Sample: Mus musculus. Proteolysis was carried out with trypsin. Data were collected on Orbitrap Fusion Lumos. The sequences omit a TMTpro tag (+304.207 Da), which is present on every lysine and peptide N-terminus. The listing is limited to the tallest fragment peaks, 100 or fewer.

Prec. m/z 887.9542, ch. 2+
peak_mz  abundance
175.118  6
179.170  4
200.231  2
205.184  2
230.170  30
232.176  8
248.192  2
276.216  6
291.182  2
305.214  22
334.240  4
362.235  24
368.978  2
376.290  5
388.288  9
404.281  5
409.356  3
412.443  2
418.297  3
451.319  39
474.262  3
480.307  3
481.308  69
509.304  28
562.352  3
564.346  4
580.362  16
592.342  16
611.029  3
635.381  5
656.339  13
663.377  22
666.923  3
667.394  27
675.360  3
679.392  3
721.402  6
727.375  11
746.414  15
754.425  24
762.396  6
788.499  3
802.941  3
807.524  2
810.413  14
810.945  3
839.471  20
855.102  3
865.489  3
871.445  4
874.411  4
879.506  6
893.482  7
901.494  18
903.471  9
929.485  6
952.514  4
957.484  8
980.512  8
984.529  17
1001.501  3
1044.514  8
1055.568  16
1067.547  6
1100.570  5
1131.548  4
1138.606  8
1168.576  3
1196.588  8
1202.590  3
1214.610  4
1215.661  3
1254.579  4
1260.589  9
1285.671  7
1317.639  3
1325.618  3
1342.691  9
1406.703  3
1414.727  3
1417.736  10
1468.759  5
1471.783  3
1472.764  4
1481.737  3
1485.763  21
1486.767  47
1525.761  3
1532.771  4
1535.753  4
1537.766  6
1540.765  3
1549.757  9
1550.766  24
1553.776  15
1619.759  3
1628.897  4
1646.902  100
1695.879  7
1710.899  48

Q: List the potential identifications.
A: GFM[Oxidation]AM[Oxidation]FSSEK
Confidence: 99%

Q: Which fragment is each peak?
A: 481.308 (a2+) | 451.319 (y1+) | 509.304 (b2+) | 667.394 (y3+) | 754.425 (y4+) | 362.235 (b1+) | 305.214 (intact tag) | 663.377 (b4-CH4SO+) | 901.494 (y5+) | 984.529 (y6-CH4SO+) | 592.342 (b3-CH4SO+) | 1055.568 (y7-CH4SO+) | 580.362 (y2+) | 810.413 (b5-CH4SO+) | 656.339 (b3+) | 727.375 (b4+) | 1260.589 (b9-CH4SO+) | 1044.514 (b7-CH4SO+) | 957.484 (b6-CH4SO+) | 1131.548 (b8-CH4SO+) | 334.240 (a1+) | 874.411 (b5+) | 562.352 (y2-H2O+)